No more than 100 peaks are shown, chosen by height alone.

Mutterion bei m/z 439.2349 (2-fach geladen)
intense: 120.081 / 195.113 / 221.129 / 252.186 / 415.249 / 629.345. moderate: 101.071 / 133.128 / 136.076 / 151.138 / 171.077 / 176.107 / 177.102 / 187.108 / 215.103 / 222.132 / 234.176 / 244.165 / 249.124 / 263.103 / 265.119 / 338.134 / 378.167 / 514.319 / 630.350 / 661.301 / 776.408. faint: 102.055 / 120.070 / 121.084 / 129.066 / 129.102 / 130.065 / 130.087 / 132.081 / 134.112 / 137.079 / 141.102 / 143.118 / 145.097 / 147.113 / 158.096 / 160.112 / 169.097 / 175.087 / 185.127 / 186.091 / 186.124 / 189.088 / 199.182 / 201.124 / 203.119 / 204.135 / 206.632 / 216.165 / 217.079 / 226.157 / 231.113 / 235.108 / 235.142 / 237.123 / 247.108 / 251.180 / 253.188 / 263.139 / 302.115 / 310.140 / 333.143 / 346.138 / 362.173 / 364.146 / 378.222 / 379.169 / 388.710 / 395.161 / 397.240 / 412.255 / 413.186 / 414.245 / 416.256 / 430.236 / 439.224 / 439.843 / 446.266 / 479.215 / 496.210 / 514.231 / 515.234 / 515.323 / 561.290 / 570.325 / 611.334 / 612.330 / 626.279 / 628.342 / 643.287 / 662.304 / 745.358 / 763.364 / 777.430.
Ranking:
1. TFDVYTK[Label:2H(4)], probability 99%
Modified residues: a SILAC label on K7
Formula: C41H56[2H]4N8O13
Monoisotopic mass: 876.4531 Da
Precursor mass error: +2.5 ppm
Cleavages seen: 6 of 6
Protein match: Protein SCAI (SCAI, Q8N9R8)
Protein positions: 94-100
Observed mass: 876.455 Da
Order not shown by the fragments: none
Peak assignments: 151.138 [y1] | 252.186 [y2] | 415.249 [y3] | 514.319 [y4] | 629.345 [y5] | 776.408 [y6] | 388.710 [y6^2+] | 249.124 [b2] | 364.146 [b3] | 626.279 [b5] | 133.128 [y1-18] | 134.112 [y1-17] | 234.176 [y2-18] | 397.240 [y3-18] | 611.334 [y5-18] | 231.113 [b2-18] | 346.138 [b3-18] | 221.129 [a2] | 187.108 [DV-28 internal] | 215.103 [DV internal] | 235.108 [FD-28 internal] | 235.142 [VY-28 internal] | 237.123 [YT-28 internal] | 247.108 [YT-18 internal] | 263.103 [FD internal] | 263.139 [VY internal] | 265.119 [YT internal] | 362.173 [FDV internal] | 378.167 [DVY internal] | 479.215 [DVYT internal] | 120.081 [immonium F] | 136.076 [immonium Y] | 121.084 [immonium F M+1] | 137.079 [immonium Y M+1] | 222.132 [a2 M+1] | 253.188 [y2 M+1] | 379.169 [DVY internal M+1] | 416.256 [y3 M+1] | 515.323 [y4 M+1] | 630.350 [y5 M+1]

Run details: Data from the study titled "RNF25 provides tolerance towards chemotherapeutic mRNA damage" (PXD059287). Derived from Homo sapiens. Sample details: strain: HAP1; material: cells; dose: 5 µM; time: 4 hours; extract: diGly (ubiquitin remnant) peptide enrichment. The sample was digested using trypsin. Instrument: Q Exactive Plus (fragmentation by HCD).